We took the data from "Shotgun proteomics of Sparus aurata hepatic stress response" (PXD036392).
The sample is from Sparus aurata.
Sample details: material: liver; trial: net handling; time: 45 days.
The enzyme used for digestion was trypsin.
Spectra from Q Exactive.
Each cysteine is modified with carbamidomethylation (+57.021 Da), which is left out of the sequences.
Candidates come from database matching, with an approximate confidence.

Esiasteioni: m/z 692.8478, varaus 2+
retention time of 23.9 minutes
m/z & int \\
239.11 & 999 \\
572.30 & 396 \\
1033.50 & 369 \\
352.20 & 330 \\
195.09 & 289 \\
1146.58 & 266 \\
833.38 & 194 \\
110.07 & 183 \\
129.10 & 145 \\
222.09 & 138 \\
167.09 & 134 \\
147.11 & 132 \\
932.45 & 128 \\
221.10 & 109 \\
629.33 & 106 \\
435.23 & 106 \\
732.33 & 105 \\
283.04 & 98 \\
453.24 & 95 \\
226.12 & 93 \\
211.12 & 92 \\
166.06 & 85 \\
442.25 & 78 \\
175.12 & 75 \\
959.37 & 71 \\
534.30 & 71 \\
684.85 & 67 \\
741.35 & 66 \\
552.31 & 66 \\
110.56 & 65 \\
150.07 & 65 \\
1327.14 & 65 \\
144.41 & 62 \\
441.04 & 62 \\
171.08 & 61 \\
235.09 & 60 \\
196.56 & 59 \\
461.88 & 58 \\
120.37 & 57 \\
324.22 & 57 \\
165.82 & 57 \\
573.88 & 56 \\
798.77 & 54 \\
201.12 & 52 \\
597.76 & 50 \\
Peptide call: THLTVTCPGAEAK [likely, 75%]; else anything else [unlikely, 25%]
Observed mass: 1383.681 Da
Fragment assignments: 110.07 -> H immonium, 129.10 -> y1-H2O, 147.11 -> y1, 201.12 -> y2-NH3, 211.12 -> a2, 221.10 -> b2-H2O, 226.12 -> internal PGA, 239.11 -> b2, 352.20 -> b3, 435.23 -> b4-H2O, 453.24 -> b4, 534.30 -> b5-H2O, 552.31 -> b5, 572.30 -> y6, 732.33 -> y7, 833.38 -> y8, 932.45 -> y9, 1033.50 -> y10, 1146.58 -> y11